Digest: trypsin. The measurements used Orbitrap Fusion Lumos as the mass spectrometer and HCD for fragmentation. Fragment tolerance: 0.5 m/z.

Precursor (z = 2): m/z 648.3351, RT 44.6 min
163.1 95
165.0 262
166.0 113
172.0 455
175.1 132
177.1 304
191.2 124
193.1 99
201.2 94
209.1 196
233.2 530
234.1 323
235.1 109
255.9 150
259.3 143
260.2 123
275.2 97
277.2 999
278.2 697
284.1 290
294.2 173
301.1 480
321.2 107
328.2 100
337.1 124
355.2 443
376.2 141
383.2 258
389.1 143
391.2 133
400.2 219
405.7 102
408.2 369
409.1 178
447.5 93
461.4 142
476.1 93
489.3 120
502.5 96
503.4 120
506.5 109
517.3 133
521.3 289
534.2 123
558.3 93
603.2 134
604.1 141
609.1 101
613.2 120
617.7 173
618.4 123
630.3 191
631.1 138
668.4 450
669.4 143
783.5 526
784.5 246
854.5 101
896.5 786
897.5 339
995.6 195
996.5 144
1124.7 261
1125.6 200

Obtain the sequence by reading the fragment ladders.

The neutral mass calculated from the precursor m/z 648.3351 and charge 2+ is 1294.656 Da.

y series, read from the C-terminus, starting from water plus a proton (19.018):
y2 294.2: +275.2 = a gap, perhaps F + K/Q, or K/Q + M(+15.99)
y3 408.2: +114.0 = N
y4 521.3: +113.1 = L/I
y5 668.4: +147.1 = F
y6 783.5: +115.1 = D
y7 896.5: +113.0 = L/I
y8 995.6: +99.1 = V
y9 1124.7: +129.1 = E
Last y -> MH+ (whole peptide): 171.0 = a gap, perhaps G + N

b series (read from the N-terminus; start 1.007, a proton):
b 172.0: +171.0 = a gap, perhaps G + N
b 301.1: +129.1 = E
b 400.2: +99.1 = V

Result: <171.0>EVLDFLN<275.2>, incomplete where a mass is shown. Mass does not tell L from I, so L stands for either.

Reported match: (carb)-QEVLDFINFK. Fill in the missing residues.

(carb)-Q accounts for the 171.0 gap (calc. 171.064).
FK accounts for the 275.2 gap (calc. 275.163).
The whole peptide comes to 1294.656 Da, against 1294.656 measured.

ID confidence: 90%
Peak assignments:
* 294.2 = y2 +FK
* 408.2 = y3 +N
* 521.3 = y4 +I
* 668.4 = y5 +F
* 783.5 = y6 +D
* 896.5 = y7 +L
* 995.6 = y8 +V
* 1124.7 = y9 +E
* 172.0 = b1 +(carb)-Q
* 301.1 = b2 +E
* 400.2 = b3 +V
* 391.2 = y3-NH3
* 284.1 = b2-NH3
* 383.2 = b3-NH3 or y6-H2O(2+)
* 669.4 = y5 13C
* 784.5 = y6 13C
* 897.5 = y7 13C
* 996.5 = y8 13C
* 1125.6 = y9 13C